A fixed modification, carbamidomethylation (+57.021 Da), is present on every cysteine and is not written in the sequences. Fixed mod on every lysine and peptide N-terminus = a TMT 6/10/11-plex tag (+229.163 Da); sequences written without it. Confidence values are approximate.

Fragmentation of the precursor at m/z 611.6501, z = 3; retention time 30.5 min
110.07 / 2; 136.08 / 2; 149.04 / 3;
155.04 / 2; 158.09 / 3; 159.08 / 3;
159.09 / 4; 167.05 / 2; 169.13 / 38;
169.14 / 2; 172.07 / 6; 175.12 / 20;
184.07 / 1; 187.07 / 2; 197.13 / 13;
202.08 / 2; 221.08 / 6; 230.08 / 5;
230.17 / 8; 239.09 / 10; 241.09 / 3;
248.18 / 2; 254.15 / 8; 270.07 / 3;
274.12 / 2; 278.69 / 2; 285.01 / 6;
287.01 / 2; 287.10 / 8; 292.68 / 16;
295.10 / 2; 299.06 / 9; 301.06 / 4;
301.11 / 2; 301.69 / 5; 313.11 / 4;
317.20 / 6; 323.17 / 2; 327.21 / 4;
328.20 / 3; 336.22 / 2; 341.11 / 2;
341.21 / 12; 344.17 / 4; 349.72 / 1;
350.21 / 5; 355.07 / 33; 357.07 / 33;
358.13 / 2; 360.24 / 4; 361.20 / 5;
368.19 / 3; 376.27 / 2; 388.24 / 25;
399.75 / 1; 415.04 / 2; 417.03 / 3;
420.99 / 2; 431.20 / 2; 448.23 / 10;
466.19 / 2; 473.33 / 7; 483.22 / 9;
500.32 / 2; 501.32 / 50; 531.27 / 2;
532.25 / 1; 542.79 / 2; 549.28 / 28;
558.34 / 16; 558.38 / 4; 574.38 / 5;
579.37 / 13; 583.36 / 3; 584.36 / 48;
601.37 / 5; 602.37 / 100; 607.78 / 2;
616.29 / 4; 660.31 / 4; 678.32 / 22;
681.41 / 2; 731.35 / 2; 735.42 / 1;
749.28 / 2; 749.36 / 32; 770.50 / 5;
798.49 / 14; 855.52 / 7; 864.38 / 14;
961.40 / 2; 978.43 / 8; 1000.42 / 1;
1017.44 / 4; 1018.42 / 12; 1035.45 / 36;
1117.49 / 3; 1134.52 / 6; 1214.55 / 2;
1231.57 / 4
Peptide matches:
1. SAITPVGNDAETSWR, confident, 99%
Mods: only the fixed ones | Molecular formula: C76[13C]4H126N21[15N]O27 | Matched intensity: 71% | Residues the ladder does not order: none
Peaks accounted for: 602.37 = b(4), 501.32 = b(3), 584.36 = b(4)-18, 169.13 = PV-28 internal, 1035.45 = y(9), 749.36 = y(6), 549.28 = y(4), 388.24 = b(2), 678.32 = y(5), 175.12 = y(1), 864.38 = y(7), 798.49 = b(6), 197.13 = PV internal, 1018.42 = y(9)-17, 448.23 = y(3), 483.22 = PVGND internal, 978.43 = y(8), 254.15 = PVG internal, 230.17 = cleaved tag, 287.10 = GND internal, 473.33 = a(3), 855.52 = b(7), 1134.52 = y(10), 317.20 = b(1), 172.07 = GN internal, 574.38 = a(4), 361.20 = y(2), 230.08 = ND internal, 770.50 = a(6), 616.29 = y(11)^2+, 344.17 = y(2)-17, 360.24 = a(2), 1231.57 = y(11), 159.09 = Imm-W, 660.31 = y(5)-18, 1017.44 = y(9)-18, 158.09 = y(1)-17, 1117.49 = y(10)-17, 368.19 = PVGN internal, 159.08 = DA-28 internal, 301.11 = NDA internal, 731.35 = y(6)-18, 607.78 = y(11)-17^2+, 1214.55 = y(11)-17, 431.20 = y(3)-17, 358.13 = GNDA internal, 274.12 = SW internal, 187.07 = DA internal, 681.41 = b(5)-18, 202.08 = ND-28 internal, 531.27 = y(4)-18, 961.40 = y(8)-17, 532.25 = y(4)-17

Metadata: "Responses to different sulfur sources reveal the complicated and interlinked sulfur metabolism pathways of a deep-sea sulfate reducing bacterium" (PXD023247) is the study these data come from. The material is from Oceanidesulfovibrio marinus. Recorded for this sample: run type: fraction series; strain: CS1; material: cells. Protease used: trypsin. Acquisition: HCD on Q Exactive Plus.